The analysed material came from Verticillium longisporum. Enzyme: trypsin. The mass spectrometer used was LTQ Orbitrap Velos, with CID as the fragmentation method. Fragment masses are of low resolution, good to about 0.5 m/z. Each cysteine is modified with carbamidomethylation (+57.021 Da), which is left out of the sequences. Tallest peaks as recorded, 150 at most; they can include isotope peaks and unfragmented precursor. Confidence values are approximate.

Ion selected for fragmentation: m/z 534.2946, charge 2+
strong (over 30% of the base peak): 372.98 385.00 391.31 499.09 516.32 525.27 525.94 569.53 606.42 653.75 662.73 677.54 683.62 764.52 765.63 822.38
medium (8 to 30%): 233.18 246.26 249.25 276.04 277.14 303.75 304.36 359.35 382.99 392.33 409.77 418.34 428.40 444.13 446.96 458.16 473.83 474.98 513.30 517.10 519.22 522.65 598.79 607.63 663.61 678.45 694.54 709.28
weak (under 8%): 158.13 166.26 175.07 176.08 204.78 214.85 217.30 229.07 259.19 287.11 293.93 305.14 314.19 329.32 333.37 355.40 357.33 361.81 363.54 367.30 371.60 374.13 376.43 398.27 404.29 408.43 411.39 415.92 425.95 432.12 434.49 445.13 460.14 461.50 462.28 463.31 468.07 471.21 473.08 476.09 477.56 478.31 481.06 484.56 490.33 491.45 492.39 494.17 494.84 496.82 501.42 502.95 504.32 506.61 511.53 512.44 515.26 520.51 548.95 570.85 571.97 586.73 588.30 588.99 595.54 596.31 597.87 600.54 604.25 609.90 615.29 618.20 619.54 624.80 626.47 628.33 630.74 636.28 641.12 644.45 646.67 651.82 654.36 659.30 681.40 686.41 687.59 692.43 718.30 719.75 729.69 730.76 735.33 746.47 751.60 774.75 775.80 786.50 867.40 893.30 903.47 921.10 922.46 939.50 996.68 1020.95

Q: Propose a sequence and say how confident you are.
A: (pyro)-QTTANPIIAR
Reliability: fairly high

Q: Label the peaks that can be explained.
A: 175.07: y1, 246.26: y2, 314.19: b3, 359.35: y3, 385.00: b4, 428.40: y8++, 499.09: b5, 525.27: precursor-H2O++, 569.53: y5, 683.62: y6, 709.28: b7, 822.38: b8

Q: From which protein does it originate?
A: Peptide hydrolase (BN1708_003560, A0A0G4LLP4), residues 163 to 172 (not unique: other genes encoding it, 2).

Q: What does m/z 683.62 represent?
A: m/z 683.62 represents y6, namely the last 6 residues (NPIIAR), charge 1+.

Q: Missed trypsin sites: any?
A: There are none.

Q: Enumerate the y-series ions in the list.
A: y1, y2, y3, y5, y6 and y8.